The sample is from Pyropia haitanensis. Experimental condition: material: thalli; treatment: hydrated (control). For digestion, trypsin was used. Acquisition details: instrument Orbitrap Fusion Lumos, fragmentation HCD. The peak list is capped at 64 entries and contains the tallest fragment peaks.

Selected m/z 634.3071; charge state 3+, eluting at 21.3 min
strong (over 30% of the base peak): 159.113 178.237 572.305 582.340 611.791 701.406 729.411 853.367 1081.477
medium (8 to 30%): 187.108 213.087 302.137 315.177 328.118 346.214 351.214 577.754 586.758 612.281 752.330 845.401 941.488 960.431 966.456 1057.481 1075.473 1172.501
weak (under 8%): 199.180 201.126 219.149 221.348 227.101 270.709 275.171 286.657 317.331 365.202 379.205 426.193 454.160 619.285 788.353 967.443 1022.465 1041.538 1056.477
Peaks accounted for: 213.09 [internal PD]; 227.10 [internal EP]; 275.17 [y_2]; 286.66 [y_5++]; 315.18 [b_3]; 346.21 [y_3]; 365.20 [b_7++]; 572.31 [y_5]; 577.75 [y_11-H2O++]; 582.34 [b_6]; 586.76 [y_11++]; 729.41 [b_7]; 845.40 [y_8]; 941.49 [b_9]; 960.43 [y_9]; 1075.47 [y_10]; 1172.50 [y_11]
Hits:
1) TGRPLGFPDDGSEPEAQK | 0.99
PTMs: none | Calculated monoisotopic mass: 1899.8963 Da | Error: +1.7 ppm | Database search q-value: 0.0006 | Source protein: Uncharacterized protein (I4F81_006759, A0ACC3C255) | Residues: 132-149 | Stretches of unproven order: T1-R3, P4-G6, G11-E13, P14-E15, Q17-K18